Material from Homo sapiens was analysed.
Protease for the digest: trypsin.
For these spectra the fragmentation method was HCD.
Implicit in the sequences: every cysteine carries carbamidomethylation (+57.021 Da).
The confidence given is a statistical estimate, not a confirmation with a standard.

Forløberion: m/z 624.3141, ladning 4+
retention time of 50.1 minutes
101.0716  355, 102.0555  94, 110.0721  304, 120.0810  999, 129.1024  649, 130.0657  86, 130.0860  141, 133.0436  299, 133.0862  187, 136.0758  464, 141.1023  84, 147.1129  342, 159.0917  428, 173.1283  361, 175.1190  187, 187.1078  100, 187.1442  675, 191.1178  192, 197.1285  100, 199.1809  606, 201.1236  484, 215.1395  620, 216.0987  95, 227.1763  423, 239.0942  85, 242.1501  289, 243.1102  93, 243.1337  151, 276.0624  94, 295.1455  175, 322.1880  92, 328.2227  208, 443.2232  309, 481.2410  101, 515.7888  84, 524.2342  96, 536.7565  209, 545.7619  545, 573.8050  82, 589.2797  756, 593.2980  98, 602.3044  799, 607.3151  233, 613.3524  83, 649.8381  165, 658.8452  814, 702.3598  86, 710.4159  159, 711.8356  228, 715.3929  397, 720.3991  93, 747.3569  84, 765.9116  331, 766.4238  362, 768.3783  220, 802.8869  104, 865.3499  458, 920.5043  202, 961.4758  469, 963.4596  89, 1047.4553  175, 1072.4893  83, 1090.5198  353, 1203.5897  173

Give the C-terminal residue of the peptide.
Lysine [K].

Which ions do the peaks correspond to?
y1 = 147.11, y8 = 961.48, y8^2+ = 481.24, y9 = 1090.52, y9^2+ = 545.76, y10 = 1203.59, y10^2+ = 602.30, y11^2+ = 658.85, y12^2+ = 715.39, y13^2+ = 765.91, b2 = 201.12, b4 = 443.22, b7 = 865.35, y1-H2O = 129.10, y1-NH3 = 130.09, y9-H2O^2+ = 536.76, y10-H2O^2+ = 593.30, y11-H2O^2+ = 649.84, b9-H2O = 1047.46, a2 = 173.13, internal-TL-CO = 187.14, internal-TL-H2O = 197.13, internal-LL-CO = 199.18, internal-TL = 215.14, internal-LL = 227.18, internal-NQ = 243.11, internal-IE = 243.13, internal-CD = 276.06, internal-TLL = 328.22, imm Q = 101.07, imm E = 102.06, imm H = 110.07, imm F = 120.08, imm C(cam) = 133.04, imm Y = 136.08

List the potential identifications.
LSNQFCDVTLLIEGEEYKAHK
Confidence in the match: 0.99